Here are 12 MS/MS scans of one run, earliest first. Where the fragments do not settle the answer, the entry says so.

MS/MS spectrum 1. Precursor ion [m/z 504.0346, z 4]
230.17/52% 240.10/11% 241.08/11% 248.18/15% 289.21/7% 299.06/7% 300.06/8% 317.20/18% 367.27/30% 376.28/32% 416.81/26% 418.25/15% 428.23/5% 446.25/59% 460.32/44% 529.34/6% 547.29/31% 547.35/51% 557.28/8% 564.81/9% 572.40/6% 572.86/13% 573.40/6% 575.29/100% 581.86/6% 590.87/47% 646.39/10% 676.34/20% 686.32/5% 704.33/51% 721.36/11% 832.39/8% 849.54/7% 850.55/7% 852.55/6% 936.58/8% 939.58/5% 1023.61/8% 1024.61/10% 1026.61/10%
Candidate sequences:
#1 (tmt)-SEEEQSSSSVK(tmt)K(tmt) as its M+1 isotope, probability 99%
Neutral mass: 2012.109 Da (M+1 peak)
Ion assignments: 575.29 b3, 446.25 b2, 230.17 tag ion, 547.35 y6(2+), 704.33 b4, 590.87 y7(2+), 460.32 y4(2+), 376.28 y1, 547.29 a3, 367.27 y2(2+), 416.81 y3(2+), 676.34 a4, 317.20 b1, 418.25 a2, 646.39 y8-17(2+), 557.28 b3-18, 832.39 b5, 289.21 a1, 581.86 y7-18(2+), 686.32 b4-18, 428.23 b2-18

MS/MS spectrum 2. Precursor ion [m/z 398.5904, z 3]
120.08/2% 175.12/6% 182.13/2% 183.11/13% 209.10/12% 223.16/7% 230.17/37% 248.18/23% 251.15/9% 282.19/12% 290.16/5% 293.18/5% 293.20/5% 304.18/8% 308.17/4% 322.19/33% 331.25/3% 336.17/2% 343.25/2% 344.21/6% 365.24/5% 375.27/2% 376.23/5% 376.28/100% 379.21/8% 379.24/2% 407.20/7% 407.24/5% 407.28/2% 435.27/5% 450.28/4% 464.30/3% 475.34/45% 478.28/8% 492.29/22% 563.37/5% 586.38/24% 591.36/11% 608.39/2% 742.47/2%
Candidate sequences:
#1 LAHLGVQVK(tmt), probability 99%
Neutral mass: 1192.749 Da
Ion assignments: 376.28 y1, 475.34 y2, 230.17 tag ion, 322.19 b3, 586.38 y3-17, 492.29 b5, 209.10 internal AH, 591.36 b6, 251.15 internal HL, 379.21 internal AHLG, 304.18 b3-18, 223.16 internal HL-28, 407.24 internal HLGV, 435.27 b4, 563.37 a6, 308.17 internal HLG, 464.30 a5, 407.28 a4, 742.47 y5-17

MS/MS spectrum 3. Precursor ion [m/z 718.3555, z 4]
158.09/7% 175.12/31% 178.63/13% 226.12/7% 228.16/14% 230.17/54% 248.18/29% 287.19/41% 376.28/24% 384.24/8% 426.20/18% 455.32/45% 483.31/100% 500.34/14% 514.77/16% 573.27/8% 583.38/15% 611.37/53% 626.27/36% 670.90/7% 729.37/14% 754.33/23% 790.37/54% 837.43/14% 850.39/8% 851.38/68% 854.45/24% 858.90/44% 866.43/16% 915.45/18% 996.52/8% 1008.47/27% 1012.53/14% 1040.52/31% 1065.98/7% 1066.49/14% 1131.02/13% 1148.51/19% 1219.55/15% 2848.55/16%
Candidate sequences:
#1 (tmt)-GPVQQDGELHGFRAPAEPQGC(cam)SFR as its M+1 isotope, probability 99%
Neutral mass: 2869.393 Da (M+1 peak)
Ion assignments: 483.31 b3, 851.38 y7, 790.37 y14(2+), 230.17 tag ion, 611.37 b4, 455.32 a3, 858.90 y15(2+), 287.19 b1, 626.27 y5, 175.12 y1, 1040.52 b8, 1008.47 y18(2+), 854.45 b6, 754.33 y6, 1148.51 y10, 426.20 y7(2+), 915.45 y16(2+), 1219.55 y11, 583.38 a4, 1066.49 y19(2+) M+1, 1012.53 a8, 837.43 b6-17, 384.24 b2, 850.39 y15-17(2+), 1065.98 y19(2+), 226.12 internal PQ, 158.09 y1-17

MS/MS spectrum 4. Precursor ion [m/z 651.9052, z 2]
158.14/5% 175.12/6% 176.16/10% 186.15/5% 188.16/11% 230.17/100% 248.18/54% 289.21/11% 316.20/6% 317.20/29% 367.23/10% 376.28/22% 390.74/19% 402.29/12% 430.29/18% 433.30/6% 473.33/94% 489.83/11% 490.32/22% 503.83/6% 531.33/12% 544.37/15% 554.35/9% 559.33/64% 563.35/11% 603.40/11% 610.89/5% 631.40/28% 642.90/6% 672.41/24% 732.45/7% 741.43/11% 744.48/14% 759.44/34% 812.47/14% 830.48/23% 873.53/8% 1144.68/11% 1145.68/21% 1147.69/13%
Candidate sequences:
#1 (tmt)-SLEISAPK(tmt), probability 99%
Neutral mass: 1301.796 Da
Ion assignments: 230.17 tag ion, 473.33 y2, 559.33 b3, 759.44 b5, 317.20 b1, 631.40 y4, 672.41 b4, 830.48 b6, 376.28 y1, 430.29 b2, 544.37 y3, 812.47 b6-18, 744.48 y5, 531.33 a3, 402.29 a2, 741.43 b5-18, 289.21 a1, 873.53 y6, 316.20 y4(2+), 642.90 parent-18(2+)

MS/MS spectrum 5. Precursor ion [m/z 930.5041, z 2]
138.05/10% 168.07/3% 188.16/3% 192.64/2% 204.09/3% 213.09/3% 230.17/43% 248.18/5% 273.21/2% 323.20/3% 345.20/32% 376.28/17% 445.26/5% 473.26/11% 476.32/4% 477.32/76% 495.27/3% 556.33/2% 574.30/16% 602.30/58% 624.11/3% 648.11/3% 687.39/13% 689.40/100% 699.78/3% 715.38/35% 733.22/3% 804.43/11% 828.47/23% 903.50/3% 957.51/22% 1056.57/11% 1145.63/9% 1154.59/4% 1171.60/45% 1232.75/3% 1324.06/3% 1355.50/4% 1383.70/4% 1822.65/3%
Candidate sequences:
#1 (tmt)-DQEIIEVDPDTK(tmt), probability 99%
Neutral mass: 1858.994 Da
Ion assignments: 689.40 y4, 477.32 y2, 602.30 b3, 1171.60 b8, 230.17 tag ion, 715.38 b4, 345.20 b1, 828.47 b5, 957.51 b6, 376.28 y1, 574.30 a3, 687.39 a4, 1056.57 b7, 473.26 b2, 804.43 y5, 1145.63 y8, 445.26 a2, 903.50 y6, 213.09 internal DP

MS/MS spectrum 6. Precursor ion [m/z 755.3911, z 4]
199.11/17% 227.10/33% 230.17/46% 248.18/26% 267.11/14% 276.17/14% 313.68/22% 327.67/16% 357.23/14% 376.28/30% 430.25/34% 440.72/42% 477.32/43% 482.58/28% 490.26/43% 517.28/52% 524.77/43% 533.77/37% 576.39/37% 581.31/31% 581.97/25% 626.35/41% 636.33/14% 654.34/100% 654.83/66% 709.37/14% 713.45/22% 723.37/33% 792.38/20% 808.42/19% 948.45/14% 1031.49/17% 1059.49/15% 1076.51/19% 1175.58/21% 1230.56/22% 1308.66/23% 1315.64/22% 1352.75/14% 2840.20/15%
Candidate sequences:
#1 (tmt)-AESHPEVSIEHLGQVVQC(cam)SREEGLV, probability 90%
Neutral mass: 3017.535 Da
Ion assignments: 654.34 b4, 654.83 b10(2+), 517.28 b3, 230.17 tag ion, 524.77 b8-18(2+), 490.26 b7(2+), 440.72 b6(2+), 626.35 a4, 533.77 b8(2+), 430.25 b2, 227.10 internal PE, 723.37 b11(2+), 581.31 b9-18(2+), 482.58 b11(3+), 581.97 b14(3+), 1308.66 b10, 808.42 b13(2+), 199.11 internal PE-28, 327.67 b4(2+), 1059.49 y9-18, 636.33 b4-18, 267.11 internal EH

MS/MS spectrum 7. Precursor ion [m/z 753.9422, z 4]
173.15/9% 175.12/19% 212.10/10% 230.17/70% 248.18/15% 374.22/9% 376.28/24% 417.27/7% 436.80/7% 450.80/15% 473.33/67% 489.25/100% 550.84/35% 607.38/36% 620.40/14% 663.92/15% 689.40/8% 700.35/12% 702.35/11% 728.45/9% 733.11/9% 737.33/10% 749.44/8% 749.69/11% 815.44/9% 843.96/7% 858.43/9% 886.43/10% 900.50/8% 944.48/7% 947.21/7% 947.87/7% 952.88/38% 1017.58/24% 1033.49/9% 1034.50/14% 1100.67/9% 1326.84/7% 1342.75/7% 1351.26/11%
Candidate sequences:
#1 (tmt)-LK(tmt)AEAELLQQQK(tmt)ELAQEQAR as its M+1 isotope, probability 80%
#2 something else, probability 20%
Neutral mass: 3011.740 Da (M+1 peak)
Ion assignments: 230.17 tag ion, 607.38 b7(2+), 550.84 b6(2+), 175.12 y1, 450.80 b4(2+), 663.92 b8(2+), 749.69 parent-17(4+) M+1, 702.35 y6, 815.44 y7, 733.11 b13(3+), 728.45 internal QK(tmt)EL, 1100.67 b6, 374.22 y3, 749.44 parent-17(4+), 944.48 y8, 1326.84 b8

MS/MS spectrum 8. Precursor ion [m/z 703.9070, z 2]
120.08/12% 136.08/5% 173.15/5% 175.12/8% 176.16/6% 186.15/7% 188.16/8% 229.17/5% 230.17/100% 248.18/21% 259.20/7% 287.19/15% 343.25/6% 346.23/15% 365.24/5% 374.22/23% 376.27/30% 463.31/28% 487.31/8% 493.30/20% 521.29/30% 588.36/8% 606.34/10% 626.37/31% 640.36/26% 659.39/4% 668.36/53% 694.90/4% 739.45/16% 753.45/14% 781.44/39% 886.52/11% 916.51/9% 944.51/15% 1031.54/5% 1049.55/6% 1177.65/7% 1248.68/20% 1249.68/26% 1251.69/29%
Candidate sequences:
#1 (tmt)-GSFFLYSK(tmt), probability 99%
Neutral mass: 1405.799 Da
Ion assignments: 230.17 tag ion, 668.36 b4, 781.44 b5, 626.37 y3, 521.29 b3, 376.27 y1, 463.31 y2, 640.36 a4, 374.22 b2, 493.30 a3, 739.45 y4, 287.19 b1, 944.51 b6, 346.23 a2, 753.45 a5, 120.08 imm F, 886.52 y5, 916.51 a6, 259.20 a1, 136.08 imm Y, 1031.54 b7, 694.90 parent-18(2+)

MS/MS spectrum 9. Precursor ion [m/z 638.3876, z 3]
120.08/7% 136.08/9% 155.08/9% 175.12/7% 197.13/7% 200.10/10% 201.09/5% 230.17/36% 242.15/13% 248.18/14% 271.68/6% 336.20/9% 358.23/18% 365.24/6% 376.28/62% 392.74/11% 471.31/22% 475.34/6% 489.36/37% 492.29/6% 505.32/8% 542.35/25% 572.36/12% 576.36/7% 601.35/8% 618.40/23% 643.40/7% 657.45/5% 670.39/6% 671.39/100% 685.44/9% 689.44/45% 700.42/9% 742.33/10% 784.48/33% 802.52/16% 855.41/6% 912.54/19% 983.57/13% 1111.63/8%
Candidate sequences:
#1 (tmt)-QIAELQAQIAELK(tmt), probability 99%
Neutral mass: 1912.141 Da
Ion assignments: 671.39 b4, 376.28 y1, 689.44 y4, 489.36 y2, 230.17 tag ion, 784.48 b5, 542.35 b3, 618.40 y3, 471.31 b2, 912.54 b6, 358.23 b1, 802.52 y5, 242.15 internal LQ, 983.57 b7, 200.10 internal QA, 1111.63 b8, 643.40 a4, 201.09 internal AE

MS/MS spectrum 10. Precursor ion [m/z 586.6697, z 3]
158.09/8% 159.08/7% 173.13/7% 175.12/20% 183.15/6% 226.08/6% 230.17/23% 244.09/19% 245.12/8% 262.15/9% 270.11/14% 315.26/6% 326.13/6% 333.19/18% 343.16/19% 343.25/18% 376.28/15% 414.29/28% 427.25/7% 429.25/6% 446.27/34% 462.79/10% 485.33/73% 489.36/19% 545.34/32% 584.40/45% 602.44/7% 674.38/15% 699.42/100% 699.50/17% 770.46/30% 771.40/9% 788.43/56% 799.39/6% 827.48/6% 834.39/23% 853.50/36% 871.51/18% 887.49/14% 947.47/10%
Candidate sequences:
#1 (tmt)-LAAVDATVNQ(deam)VLASR, probability 98%
Neutral mass: 1756.987 Da
Ion assignments: 699.42 b5, 485.33 b3, 788.43 y7, 584.40 b4, 853.50 b7-18, 446.27 y4, 545.34 y5, 770.46 b6, 414.29 b2, 230.17 tag ion, 175.12 y1, 244.09 internal NQ(deam), 343.16 internal VNQ(deam), 343.25 b1, 333.19 y3, 871.51 b7, 674.38 y6, 887.49 y8, 262.15 y2, 771.40 y7-17, 245.12 y2-17, 158.09 y1-17, 159.08 internal AS, 315.26 a1, 429.25 y4-17

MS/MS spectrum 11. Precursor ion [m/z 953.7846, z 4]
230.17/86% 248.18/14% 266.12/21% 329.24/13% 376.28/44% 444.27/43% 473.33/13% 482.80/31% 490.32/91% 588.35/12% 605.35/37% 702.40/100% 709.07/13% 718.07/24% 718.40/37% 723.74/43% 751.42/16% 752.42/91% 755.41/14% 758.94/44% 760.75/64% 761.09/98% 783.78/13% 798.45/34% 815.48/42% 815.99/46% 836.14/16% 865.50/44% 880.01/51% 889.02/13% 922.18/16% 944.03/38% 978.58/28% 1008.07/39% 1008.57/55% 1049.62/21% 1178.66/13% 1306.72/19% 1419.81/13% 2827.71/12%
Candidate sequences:
#1 (tmt)-VDYK(tmt)PNLDLLEQQHQLIQEALIFDNK(tmt), probability 99%
Neutral mass: 3811.109 Da
Ion assignments: 702.40 b8(2+), 761.09 b15(3+) M+1, 490.32 y2, 752.42 y4, 230.17 tag ion, 760.75 b15(3+), 1008.57 b13(2+) M+1, 880.01 b11(2+), 815.99 b10(2+) M+1, 376.28 y1, 758.94 b9(2+), 865.50 y5, 444.27 b2, 815.48 b10(2+), 1008.07 b13(2+), 944.03 b12(2+), 718.40 b14(3+) M+1, 605.35 y3, 798.45 b16(3+), 482.80 b4(2+), 978.58 y6, 718.07 b14(3+), 1049.62 y7, 266.12 internal QH, 1306.72 y9, 836.14 b17(3+), 1419.81 y10, 329.24 b1, 1178.66 y8, 588.35 b6(2+)

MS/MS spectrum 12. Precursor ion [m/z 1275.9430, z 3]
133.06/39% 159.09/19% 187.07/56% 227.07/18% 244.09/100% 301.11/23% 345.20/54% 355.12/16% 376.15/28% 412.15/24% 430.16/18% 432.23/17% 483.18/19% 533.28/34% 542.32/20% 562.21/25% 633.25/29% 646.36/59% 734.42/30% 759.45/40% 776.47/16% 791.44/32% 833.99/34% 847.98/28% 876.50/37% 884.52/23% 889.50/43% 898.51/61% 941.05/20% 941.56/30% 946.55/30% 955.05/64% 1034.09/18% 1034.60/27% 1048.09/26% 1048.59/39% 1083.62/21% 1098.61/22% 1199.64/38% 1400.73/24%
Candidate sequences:
#1 (tmt)-DSTLIM(ox)QLLRDNLTLWTSDTQGDEAEAGEGGEN as its M+1 isotope, probability 85%
#2 something else, probability 15%
Neutral mass: 3824.807 Da (M+1 peak)
Ion assignments: 244.09 y2-18, 646.36 b4, 345.20 b1, 759.45 b5, 133.06 y1, 533.28 b3, 633.25 y7, 376.15 y4, 562.21 y6, 301.11 y3-18, 1083.62 b8-64, 159.09 imm W, 430.16 internal QGDE, 432.23 b2

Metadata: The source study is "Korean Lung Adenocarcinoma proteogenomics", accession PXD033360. The analysed material came from Homo sapiens. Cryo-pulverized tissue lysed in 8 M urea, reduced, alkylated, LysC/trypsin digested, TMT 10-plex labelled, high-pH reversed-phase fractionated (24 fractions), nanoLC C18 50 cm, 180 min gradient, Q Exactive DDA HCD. Conditions of this sample: material: lung tissue; clinical group: never-smoker lung adenocarcinoma without EGFR or ALK alteration; extract: tryptic peptides, high-pH reversed-phase fraction, global proteome; fraction: 4. Digestion of the proteins employed trypsin. Instrument: Q Exactive (fragmentation by HCD).